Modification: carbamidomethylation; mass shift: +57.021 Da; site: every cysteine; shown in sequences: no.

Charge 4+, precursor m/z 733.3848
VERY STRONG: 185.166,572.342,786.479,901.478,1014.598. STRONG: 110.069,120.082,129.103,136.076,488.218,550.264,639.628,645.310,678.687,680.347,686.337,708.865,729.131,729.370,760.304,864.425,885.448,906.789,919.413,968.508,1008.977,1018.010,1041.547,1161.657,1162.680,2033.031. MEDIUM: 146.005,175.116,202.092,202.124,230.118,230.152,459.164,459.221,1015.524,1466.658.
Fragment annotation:
786.479 y7
185.166 a2
572.342 y5
1014.598 y9
2033.031 y17
906.789 y23+++
729.131 precursor-NH3++++
680.347 y23++++
885.448 b15++
110.069 immonium H
120.082 immonium F
136.076 immonium Y
968.508 y16++
1161.657 y10
459.221 KNDT internal
1015.524 b17++
175.116 y1
Best candidate: VLKNDTNLPCKEYGHFLDTLVNALR, 0.90
Modifications: only the fixed ones; Mass error: -0.7 ppm; Matched intensity: 50%; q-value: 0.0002; Precursor neutral mass: 2929.510 Da; Stretches of unproven order: V1-L2, K3-L8, C10-H15, T19-L20, V21-L24

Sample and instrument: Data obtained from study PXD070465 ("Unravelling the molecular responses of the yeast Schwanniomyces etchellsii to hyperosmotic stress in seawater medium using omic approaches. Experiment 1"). Sample conditions: organism: Schwanniomyces etchellsii; strain: CECT 11406; material: yeast cells. Peptides were produced with trypsin as the protease. Mass spectrometer: TripleTOF 6600+.